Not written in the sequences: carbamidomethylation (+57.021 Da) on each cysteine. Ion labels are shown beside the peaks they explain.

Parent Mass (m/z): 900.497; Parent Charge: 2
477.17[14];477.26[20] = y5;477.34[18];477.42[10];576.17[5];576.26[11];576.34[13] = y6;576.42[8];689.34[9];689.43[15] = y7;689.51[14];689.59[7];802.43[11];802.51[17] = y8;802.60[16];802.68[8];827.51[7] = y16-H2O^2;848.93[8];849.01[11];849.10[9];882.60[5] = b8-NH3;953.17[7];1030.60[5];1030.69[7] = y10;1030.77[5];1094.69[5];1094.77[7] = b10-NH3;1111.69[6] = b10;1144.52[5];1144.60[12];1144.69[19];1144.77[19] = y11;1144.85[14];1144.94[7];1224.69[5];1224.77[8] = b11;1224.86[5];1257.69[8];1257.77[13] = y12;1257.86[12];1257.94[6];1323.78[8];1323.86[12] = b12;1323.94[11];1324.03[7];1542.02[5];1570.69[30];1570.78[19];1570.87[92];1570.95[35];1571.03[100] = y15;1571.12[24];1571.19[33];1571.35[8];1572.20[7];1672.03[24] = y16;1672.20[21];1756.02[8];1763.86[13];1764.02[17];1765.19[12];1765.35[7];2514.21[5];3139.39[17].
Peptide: KTPSEINEVLLVGGSTR
ID confidence: near certain, 99%
Other contenders: nothing close
Observed mass: 1798.979 Da; Order not shown by the fragments: P3-E5, E8-V9, G13-R17

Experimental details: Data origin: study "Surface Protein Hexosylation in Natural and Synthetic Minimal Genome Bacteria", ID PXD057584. The study's record names Mycoplasmoides genitalium G37 and Mycoplasma mycoides subsp. capri str. GM12. Recorded for this sample: strain: JCVI-Syn3A; material: membrane-enriched cell fraction; genotype: synthetic minimal genome; medium: SP4 medium with 3 mg/mL maltose; time: stationary phase; extract: trypsin/Lys-C digest, C18 cleanup. Digested with trypsin. The instrument in this experiment was LTQ Orbitrap Velos Pro. Fragment masses are of low resolution, good to about 0.5 m/z.